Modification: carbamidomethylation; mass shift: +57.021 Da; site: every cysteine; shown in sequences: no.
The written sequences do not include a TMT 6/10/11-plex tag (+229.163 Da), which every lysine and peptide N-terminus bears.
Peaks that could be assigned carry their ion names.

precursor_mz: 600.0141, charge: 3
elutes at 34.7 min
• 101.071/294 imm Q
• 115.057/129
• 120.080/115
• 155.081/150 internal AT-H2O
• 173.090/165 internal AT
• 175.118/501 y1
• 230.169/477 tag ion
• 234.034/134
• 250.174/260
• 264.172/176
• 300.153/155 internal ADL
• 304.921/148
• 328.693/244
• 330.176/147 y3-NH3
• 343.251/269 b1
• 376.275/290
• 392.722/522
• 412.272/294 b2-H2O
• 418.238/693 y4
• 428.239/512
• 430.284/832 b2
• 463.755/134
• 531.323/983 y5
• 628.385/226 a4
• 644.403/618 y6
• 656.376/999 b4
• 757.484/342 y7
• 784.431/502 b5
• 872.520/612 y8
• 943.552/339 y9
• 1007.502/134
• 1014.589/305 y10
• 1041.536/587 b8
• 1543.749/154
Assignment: LSPEQAADLLLATAR (0.99)
Modifications: only the fixed ones | Elemental formula: C76[13C]4H137N20[15N]O25 | Calculated monoisotopic mass: 1797.0199 Da | Error: +0.3 ppm | Explained intensity: 76% | Bond coverage: 11 of 14 | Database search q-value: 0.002 | Source protein: Protein PAT1 homolog 1 (PATL1, A0A8V0ZKB8) | Protein positions: 594-608 | Termini: one end was not made by the enzyme | Order not fixed by the main ion series: P3-E4, A12-A14

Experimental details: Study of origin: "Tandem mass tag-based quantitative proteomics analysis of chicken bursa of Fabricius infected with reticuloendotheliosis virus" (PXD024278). Organism of origin: Gallus gallus. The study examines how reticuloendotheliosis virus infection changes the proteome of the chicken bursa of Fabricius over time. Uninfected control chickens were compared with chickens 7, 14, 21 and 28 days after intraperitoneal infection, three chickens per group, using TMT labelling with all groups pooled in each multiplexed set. Recorded for this sample: strain: specific-pathogen-free chicken; material: bursa of Fabricius; fraction: 8. Enzyme used for proteolysis: trypsin. Fragmentation by HCD; spectra measured on Q Exactive Plus.